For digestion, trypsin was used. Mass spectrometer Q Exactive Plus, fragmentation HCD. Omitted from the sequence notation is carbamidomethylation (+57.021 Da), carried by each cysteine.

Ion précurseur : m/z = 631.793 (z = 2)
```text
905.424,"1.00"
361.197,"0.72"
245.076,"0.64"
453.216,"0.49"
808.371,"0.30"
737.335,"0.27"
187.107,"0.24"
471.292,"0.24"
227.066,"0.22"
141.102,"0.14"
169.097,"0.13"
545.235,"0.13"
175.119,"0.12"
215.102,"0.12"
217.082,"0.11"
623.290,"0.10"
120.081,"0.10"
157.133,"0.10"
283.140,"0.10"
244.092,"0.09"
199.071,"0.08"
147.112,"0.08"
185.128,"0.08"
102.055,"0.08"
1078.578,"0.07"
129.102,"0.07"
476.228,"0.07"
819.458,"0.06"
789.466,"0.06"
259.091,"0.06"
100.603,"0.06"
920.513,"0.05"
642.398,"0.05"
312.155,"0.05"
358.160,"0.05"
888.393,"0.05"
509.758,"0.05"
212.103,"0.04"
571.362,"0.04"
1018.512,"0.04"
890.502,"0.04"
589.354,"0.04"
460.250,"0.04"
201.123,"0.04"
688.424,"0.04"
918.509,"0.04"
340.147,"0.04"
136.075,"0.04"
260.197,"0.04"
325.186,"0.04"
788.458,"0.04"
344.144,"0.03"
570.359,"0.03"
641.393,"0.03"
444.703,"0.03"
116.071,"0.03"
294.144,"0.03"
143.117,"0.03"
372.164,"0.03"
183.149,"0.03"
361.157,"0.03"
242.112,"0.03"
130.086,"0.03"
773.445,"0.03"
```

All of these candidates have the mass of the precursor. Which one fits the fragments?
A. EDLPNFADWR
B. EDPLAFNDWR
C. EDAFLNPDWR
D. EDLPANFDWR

Option D, EDLPANFDWR.

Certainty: confident
Explained peaks: y7 = 905.424, y2 = 361.197, b2 = 245.076, y7^2+ = 453.216, y6 = 808.371, y5 = 737.335, b2-H2O = 227.066, int PA-CO = 141.102, int PA = 169.097, int PANFD = 545.235, y1 = 175.119, a2 = 217.082, y4 = 623.290, Imm-F = 120.081, int PAN = 283.140, a1 = 102.055, y3 = 476.228, b3 = 358.160, y7-NH3 = 888.393, y8^2+ = 509.758, y8 = 1018.512, b3-H2O = 340.147, y7-NH3^2+ = 444.703